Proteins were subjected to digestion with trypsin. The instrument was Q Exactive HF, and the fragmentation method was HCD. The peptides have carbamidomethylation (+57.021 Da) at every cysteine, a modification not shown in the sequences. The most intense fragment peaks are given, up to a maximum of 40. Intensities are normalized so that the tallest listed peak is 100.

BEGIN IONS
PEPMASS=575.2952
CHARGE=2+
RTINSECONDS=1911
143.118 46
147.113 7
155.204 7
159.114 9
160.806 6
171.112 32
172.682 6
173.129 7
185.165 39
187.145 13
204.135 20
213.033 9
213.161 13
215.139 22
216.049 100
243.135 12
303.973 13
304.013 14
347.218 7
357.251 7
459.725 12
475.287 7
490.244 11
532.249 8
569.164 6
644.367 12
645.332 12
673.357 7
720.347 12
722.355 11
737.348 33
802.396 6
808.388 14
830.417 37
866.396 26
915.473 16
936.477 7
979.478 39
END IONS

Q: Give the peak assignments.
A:
| m/z | ion |
|---|---|
| 143.118 | a2 |
| 147.113 | y1 |
| 171.112 | b2 |
| 204.135 | y2 |
| 475.287 | y5 |
| 490.244 | y9²⁺ |
| 673.357 | y7-CH4SO |
| 737.348 | y7 |
| 802.396 | y8-CH4SO |
| 866.396 | y8 |
| 979.478 | y9 |

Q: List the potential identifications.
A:
  AVLEDM(+15.99)TAVGK (prob. 0.99)

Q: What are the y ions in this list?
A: y1, y2, y5, y7, y8 and y9.

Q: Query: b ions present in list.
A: b2.